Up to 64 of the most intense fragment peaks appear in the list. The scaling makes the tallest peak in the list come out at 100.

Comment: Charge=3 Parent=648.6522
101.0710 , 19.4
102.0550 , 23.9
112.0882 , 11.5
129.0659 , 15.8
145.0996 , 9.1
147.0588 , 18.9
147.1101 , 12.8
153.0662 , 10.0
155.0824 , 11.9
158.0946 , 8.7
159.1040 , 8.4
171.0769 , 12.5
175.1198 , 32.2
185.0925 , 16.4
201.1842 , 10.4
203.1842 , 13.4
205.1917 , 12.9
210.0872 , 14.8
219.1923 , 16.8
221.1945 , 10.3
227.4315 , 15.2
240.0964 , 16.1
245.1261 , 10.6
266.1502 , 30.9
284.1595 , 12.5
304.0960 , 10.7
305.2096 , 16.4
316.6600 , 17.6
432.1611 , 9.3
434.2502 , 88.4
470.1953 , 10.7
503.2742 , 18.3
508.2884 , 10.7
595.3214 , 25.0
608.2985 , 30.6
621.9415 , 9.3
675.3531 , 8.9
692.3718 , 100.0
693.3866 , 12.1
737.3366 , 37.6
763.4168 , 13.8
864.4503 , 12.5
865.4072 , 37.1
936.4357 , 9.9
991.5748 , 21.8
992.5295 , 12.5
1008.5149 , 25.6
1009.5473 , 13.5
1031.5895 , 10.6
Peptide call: (+304.21)-EC(+71.04)EQAGSTAPSVFSR
Match probability: 0.90
Mods: an iTRAQ 8-plex tag on the N-terminus and propionamide on C2
Molecular formula: C74[13C]7H130N23[15N]O29S
Error: -0.7 ppm
Explained intensity: 63%
Backbone bonds with an ion: 11 of 14
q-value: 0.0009
Protein match: Musculoskeletal embryonic nuclear protein 1 (MUSTN1, A0A452FFJ4)
Residues: 50-64
Organism: Capra hircus
Precursor neutral mass: 1942.935 Da
Fragment assignments: immonium Q (101.0710), immonium E (102.0550), immonium R-NH3 (112.0882), internal AG (129.0659), y1-NH3 (158.0946), y1 (175.1198), internal PS (185.0925), y2-NH3 (245.1261), internal PSV-H2O (266.1502), internal PSV (284.1595), internal C(+71.04)E (304.0960), b1 (434.2502), y4 (508.2884), y5 (595.3214), b2 (608.2985), y6-NH3 (675.3531), y6 (692.3718), b3 (737.3366), y7 (763.4168), y8 (864.4503), b4 (865.4072), b5 (936.4357), y10 (1008.5149)

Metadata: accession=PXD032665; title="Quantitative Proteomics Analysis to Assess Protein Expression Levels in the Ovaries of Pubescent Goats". The biological material was derived from Capra hircus. Sample conditions: strain: Anhui white goat; material: ovary; itraq mix: prepubertal and pubertal ovaries. Cleavage enzyme: trypsin. Instrument of acquisition: Q Exactive HF.